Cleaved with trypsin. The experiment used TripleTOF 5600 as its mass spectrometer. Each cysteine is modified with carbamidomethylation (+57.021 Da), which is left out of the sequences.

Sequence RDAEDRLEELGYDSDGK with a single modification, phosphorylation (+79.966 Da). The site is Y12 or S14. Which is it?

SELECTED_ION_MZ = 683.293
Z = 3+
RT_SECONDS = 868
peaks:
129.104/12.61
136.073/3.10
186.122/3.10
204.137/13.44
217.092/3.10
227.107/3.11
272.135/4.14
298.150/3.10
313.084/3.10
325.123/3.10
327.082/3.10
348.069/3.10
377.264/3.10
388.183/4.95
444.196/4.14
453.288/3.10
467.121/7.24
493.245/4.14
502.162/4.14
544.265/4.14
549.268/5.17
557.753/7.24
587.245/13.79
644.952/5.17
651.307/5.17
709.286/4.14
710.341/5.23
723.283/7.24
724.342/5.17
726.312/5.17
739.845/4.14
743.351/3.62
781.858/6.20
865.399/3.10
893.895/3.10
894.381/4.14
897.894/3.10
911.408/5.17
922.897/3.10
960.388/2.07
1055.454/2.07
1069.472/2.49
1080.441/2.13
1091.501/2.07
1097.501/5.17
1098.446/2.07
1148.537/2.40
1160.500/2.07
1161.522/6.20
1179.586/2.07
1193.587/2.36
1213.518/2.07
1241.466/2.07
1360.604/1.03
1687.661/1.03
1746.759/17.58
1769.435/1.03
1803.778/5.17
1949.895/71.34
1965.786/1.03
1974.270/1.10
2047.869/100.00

Looking at b12^2+ at 724.342 and b13^2+ at 781.858, the match is with S14, not with Y12. The site turns out to be S14: RDAEDRLEELGYDS(ph)DGK.

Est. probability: 0.99
Assignments: 2047.869: precursor | 1746.759: b15-H3PO4 | 587.245: b5 | 204.137: y2 | 129.104: y1-H2O | 557.753: b9^2+ | 723.283: y7-H3PO4 | 781.858: b13^2+ | 724.342: b12^2+ | 726.312: b6-NH3 | 1097.501: b9-NH3 | 1803.778: b16-H3PO4 | 388.183: y4-H3PO4 | 272.135: b2 | 493.245: b8^2+ | 739.845: y13-H3PO4^2+ | 743.351: b6 | 1687.661: y14-H2O